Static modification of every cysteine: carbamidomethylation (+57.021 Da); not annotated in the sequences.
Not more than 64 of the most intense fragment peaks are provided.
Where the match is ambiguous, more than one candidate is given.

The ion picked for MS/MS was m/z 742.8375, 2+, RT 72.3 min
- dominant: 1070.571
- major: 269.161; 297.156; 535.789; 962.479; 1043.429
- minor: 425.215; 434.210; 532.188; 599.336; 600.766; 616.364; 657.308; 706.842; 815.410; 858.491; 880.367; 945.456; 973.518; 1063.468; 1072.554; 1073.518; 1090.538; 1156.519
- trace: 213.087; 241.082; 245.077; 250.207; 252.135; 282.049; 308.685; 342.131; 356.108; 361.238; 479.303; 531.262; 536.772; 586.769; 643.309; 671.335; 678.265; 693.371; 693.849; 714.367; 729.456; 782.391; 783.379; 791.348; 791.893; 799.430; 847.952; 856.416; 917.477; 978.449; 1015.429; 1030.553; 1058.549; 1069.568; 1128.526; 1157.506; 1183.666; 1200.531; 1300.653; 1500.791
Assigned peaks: {"250.207": "y2 +VK(+4)", "599.336": "y5 +GYE", "714.367": "y6 +D", "815.410": "y7 +T", "962.479": "y8 +F", "1090.538": "y9 +Q", "282.049": "b2 +NS(ph)", "361.238": "y3-H2O", "945.456": "y8-NH3", "1073.518": "y9-NH3", "536.772": "y9-H2O^2", "297.156": "b3-H3PO4", "425.215": "b4-H3PO4", "693.849": "precursor-H3PO4^2"}
Likeliest peptide: NS(ph)IQFTDGYEVK(+4)
ID confidence: high, 99%
Monoisotopic mass: 1483.6534 Da
Share of listed intensity explained: 27%
Bond coverage: 7 of 11
Taxon: Homo sapiens
Stretches of unproven order: N1-S2, G8-E10, V11-K12

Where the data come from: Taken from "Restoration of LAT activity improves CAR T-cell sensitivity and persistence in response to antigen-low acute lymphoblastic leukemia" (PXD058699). The sample is from Homo sapiens. Sample details: strain: Jurkat (CD22BBz CAR clone) co-incubated with NALM6; material: cells; time: 15 min co-incubation; extract: phosphopeptides (TiO2 and Fe-NTA enrichment); fraction: high pH fraction 11. Digestion was done with trypsin. The peptide ions were fragmented by HCD; the mass spectrometer was Q Exactive HF-X.